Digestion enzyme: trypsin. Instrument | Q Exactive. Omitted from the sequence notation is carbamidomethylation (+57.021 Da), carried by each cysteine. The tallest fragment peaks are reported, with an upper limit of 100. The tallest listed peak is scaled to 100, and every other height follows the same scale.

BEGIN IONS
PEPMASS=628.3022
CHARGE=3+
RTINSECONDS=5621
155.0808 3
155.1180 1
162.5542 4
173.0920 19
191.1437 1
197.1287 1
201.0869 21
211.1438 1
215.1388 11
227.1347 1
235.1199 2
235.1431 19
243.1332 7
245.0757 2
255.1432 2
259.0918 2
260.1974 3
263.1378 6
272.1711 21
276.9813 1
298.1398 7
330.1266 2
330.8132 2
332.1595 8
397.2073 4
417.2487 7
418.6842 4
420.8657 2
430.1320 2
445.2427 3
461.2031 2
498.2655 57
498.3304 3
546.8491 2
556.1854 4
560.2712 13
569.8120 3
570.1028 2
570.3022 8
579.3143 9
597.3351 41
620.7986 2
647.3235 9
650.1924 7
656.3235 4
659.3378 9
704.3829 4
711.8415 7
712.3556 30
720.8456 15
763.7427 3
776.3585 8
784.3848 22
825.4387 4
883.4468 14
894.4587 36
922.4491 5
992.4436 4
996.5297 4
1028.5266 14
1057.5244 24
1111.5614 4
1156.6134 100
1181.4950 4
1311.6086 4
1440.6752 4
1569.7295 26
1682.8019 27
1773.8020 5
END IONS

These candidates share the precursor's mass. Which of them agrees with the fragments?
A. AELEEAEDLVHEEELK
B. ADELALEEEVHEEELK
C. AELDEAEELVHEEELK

AELEEAEDLVHEEELK, option A. Ion types: b and y; matched: 13 for A, 4 for B and 8 for C.

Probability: 0.99
Fragment annotation: y14 = 1682.8019 | y13 = 1569.7295 | y6 = 784.3848 | b2 = 201.0869 | a2 = 173.0920 | y12²⁺ = 720.8456 | y7 = 883.4468 | y5 = 647.3235 | y13-H2O²⁺ = 776.3585 | y12-H2O²⁺ = 711.8415 | y12 = 1440.6752 | y9 = 1111.5614 | y8 = 996.5297 | y11²⁺ = 656.3235 | y2 = 260.1974 | y10²⁺ = 620.7986 | internal-EEA = 330.1266